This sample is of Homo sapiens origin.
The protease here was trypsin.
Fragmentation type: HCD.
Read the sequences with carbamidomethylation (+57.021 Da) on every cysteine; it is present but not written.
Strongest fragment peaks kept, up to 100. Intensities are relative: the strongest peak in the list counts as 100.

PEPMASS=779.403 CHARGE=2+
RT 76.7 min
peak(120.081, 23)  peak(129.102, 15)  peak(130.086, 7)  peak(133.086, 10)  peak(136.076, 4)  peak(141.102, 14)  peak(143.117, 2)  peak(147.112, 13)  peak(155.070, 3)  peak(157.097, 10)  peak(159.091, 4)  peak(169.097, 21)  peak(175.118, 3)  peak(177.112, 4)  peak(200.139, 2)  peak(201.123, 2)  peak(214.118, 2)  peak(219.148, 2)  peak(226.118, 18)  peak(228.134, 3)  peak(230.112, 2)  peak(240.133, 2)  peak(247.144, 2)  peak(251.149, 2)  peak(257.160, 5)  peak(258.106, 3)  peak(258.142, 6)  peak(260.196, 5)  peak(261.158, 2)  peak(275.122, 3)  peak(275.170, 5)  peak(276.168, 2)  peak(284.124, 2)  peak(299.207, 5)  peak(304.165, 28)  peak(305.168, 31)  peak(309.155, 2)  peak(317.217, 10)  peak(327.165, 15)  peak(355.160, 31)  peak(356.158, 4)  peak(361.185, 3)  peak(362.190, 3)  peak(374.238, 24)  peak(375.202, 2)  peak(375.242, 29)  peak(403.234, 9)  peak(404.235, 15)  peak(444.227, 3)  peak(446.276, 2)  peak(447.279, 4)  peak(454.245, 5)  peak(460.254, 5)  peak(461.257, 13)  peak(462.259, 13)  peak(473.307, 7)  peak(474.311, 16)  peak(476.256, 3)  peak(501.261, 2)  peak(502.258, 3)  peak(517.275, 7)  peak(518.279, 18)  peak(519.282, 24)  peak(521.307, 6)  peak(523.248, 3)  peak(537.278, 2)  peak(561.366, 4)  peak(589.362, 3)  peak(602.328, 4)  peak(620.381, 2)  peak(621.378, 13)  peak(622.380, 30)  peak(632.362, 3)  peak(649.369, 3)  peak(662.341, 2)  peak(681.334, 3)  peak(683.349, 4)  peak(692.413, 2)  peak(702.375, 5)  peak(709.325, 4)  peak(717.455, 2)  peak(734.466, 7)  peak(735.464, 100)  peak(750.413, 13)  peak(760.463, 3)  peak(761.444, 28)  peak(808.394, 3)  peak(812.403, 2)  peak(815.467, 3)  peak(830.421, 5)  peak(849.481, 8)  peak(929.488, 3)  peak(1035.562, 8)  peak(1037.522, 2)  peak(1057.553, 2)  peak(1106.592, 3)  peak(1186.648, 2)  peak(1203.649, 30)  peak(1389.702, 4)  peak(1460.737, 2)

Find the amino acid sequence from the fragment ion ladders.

The neutral mass of the precursor (m/z 779.403, 2+) is 1556.791 Da.

From the C-terminus, the y series, with water plus one proton (19.018) as its origin:
y1 147.112: +128.094 = K
y2 275.170: +128.058 = Q
y3 374.238: +99.068 = V
y4 521.307: +147.069 = F
y5 649.369: +128.062 = Q
y6 750.413: +101.044 = T
y7 849.481: +99.068 = V
y8 1035.562: +186.081 = W
y9 1106.592: +71.030 = A
y10 1203.649: +97.057 = P
y12 1389.702: +186.053 = possibly A + D, or E + G (order not shown)
y13 1460.737: +71.035 = A
From the final y ion to the whole peptide (MH+): 97.06 = P

From the N-terminus, the b series, with one proton (1.007) as its origin:
b2 169.097: +168.090 = possibly A + P (order not shown)
b3 226.118: +57.021 = G
b4 355.160: +129.042 = E
b6 523.248: +168.088 = possibly A + P (order not shown)
b7 709.325: +186.077 = W
b8 808.394: +99.069 = V

Result: PAGEPAWVTQFVQK, 1556.799 Da (calculated).

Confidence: high
Ion assignments:
147.112,y1
275.170,y2
374.238,y3
521.307,y4
649.369,y5
750.413,y6
849.481,y7
1035.562,y8
518.279,y8++
1106.592,y9
1203.649,y10
602.328,y10++
1389.702,y12
1460.737,y13
169.097,b2
226.118,b3
355.160,b4
523.248,b6
709.325,b7
808.394,b8
129.102,y1-H2O
130.086,y1-NH3
257.160,y2-H2O
258.142,y2-NH3
141.102,a2
327.165,a4
681.334,a7
258.106,internal AGE
284.124,internal GEP
375.202,internal QFV
454.245,internal PAWV
683.349,internal PAWVTQ
120.081,immonium F
159.091,immonium W